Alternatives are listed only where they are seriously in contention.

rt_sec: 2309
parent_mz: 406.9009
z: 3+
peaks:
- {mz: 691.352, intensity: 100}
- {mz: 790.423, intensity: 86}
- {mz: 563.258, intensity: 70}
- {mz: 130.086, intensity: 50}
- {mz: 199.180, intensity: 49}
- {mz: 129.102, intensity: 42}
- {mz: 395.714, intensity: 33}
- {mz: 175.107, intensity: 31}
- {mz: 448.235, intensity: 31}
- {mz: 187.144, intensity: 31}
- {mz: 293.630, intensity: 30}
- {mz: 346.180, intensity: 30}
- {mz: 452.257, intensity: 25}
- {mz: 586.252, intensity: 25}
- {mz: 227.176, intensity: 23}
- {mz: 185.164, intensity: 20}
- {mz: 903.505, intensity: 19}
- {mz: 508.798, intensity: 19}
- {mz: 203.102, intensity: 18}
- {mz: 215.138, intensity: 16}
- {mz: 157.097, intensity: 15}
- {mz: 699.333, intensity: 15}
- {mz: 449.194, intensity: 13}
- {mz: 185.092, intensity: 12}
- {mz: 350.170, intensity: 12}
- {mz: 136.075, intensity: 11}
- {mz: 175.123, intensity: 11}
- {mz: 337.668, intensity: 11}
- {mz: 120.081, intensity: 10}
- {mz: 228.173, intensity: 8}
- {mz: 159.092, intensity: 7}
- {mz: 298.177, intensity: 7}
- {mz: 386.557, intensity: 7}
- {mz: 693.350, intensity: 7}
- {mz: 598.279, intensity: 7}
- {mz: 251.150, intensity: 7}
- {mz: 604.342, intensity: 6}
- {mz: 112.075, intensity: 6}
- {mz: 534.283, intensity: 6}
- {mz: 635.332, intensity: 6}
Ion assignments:
  448.235 y3
  563.258 y4
  691.352 y5
  346.180 y5++
  790.423 y6
  395.714 y6++
  903.505 y7
  452.257 y7++
  508.798 y8++
  203.102 b2
  337.668 y5-NH3++
  185.092 b2-H2O
  298.177 b3-H2O
  175.107 a2
  187.144 internal TL-CO
  199.180 internal LI-CO
  215.138 internal TL
  227.176 internal LI
Interpretation: TTLIVKDC[Carbamidomethyl]IR [high]
Modified residues: carbamidomethylation on C8 | Formula: C52H95N15O16S | Calculated mass: 1217.6802 Da | Precursor mass error: +0.6 ppm | Bond coverage: 6 of 9 | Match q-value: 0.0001 | Protein: Titin (Ttn, A2ASS6) | Position in protein: 26553-26562 | Neutral mass: 1217.681 Da | Order taken from the database: C8-R10

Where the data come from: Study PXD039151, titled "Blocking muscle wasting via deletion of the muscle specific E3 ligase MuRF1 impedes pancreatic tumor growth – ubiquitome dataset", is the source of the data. This one is from Mus musculus. The proteins underwent trypsin digestion. The fragmentation method was HCD, and the measurements were made on Orbitrap Fusion Lumos.